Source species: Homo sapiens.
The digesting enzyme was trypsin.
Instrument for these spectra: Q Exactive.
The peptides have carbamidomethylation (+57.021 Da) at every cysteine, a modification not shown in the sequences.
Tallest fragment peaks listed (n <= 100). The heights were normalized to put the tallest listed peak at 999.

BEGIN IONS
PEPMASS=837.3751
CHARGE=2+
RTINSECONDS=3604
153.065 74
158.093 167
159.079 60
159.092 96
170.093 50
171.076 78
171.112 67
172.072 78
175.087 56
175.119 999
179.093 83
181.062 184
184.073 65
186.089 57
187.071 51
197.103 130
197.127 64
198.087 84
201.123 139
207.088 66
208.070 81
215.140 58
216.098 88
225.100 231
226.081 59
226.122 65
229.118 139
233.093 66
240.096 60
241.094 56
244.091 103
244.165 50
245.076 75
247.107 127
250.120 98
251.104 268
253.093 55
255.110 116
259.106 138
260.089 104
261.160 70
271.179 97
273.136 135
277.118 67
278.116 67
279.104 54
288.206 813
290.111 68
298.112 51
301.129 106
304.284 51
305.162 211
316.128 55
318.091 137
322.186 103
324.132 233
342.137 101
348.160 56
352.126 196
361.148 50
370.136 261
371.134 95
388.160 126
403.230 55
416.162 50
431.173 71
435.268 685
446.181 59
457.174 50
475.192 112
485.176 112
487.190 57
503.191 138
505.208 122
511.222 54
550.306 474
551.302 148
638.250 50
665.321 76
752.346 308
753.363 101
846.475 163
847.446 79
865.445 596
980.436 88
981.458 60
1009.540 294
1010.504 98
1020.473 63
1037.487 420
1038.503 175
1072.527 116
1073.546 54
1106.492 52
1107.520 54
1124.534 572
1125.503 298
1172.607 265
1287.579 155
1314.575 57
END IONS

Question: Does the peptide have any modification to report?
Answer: Nope.

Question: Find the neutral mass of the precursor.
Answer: 1672.736 Da, from (m/z − 1.00728) × 2.

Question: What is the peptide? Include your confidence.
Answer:
1. AGSGNYSGDISDDLFR (prob. 0.99)

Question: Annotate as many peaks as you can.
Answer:
158.093	y1-NH3+
175.119	y1+
198.087	b3-H2O+
216.098	b3+
255.110	b4-H2O+
260.089	internal SGD
305.162	y2-NH3+
318.091	internal SDD
322.186	y2+
370.136	b5-NH3+
431.173	internal DISD
435.268	y3+
550.306	y4+
665.321	y5+
752.346	y6+
847.446	y7-H2O+
865.445	y7+
1020.473	y9-NH3+
1037.487	y9+
1106.492	y10-H2O+
1124.534	y10+
1287.579	y11+

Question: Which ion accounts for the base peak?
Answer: At m/z 175.119: y1+, corresponding to the last residue (R), charge 1+.

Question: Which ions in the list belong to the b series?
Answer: b3.

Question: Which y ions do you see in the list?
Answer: y1, y2, y3, y4, y5, y6, y7, y9, y10 and y11.